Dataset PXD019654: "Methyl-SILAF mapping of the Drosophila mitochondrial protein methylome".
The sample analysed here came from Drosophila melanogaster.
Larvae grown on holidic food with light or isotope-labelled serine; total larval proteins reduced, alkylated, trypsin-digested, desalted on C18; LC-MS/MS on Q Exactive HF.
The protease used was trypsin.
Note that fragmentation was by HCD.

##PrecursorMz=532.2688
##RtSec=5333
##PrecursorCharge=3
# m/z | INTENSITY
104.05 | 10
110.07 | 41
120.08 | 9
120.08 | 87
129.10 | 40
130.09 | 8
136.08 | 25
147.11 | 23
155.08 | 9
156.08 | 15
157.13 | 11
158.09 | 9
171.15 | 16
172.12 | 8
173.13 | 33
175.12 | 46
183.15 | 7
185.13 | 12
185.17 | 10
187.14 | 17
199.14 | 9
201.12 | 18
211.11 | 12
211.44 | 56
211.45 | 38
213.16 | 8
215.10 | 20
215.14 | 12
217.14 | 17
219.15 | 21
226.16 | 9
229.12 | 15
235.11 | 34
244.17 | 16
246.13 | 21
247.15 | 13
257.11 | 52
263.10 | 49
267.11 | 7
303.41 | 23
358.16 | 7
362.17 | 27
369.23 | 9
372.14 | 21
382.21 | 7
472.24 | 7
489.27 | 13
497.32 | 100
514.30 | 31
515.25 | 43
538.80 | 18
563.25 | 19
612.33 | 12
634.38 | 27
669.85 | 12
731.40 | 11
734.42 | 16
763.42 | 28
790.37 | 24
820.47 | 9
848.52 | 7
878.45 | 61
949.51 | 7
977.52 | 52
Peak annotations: y_4 (497.32); imm(F) (120.08); y_7 (878.45); y_8 (977.52); b_2 (257.11); int(DF) (263.10); imm(H) (110.07); y_1-H2O (129.10); int(DF-CO) (235.11); y_6 (763.42); int(VDF) (362.17); y_5 (634.38); y_1 (147.11); b_3 (372.14); int(FV-CO) (219.15); int(VD) (215.10); y_9^2 (538.80); int(VV-CO) (171.15); y_2 (244.17); a_2 (229.12); int(FV) (247.15); y_8^2 (489.27); y_11^2 (669.85); y_10^2 (612.33); int(VV) (199.14); y_2-H2O (226.16); y_1-NH3 (130.09); y_6^2 (382.21); int(EH) (267.11)
Best hit: (+27.99)-EVDFVVDEHPRPK (85%)
Modified residues: formylation on the N-terminus
Elemental formula: C71H107N19O23
Calculated mass: 1593.7787 Da
Precursor error: +3.7 ppm
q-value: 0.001
Order not shown by the fragments: E1-V2, P10-R11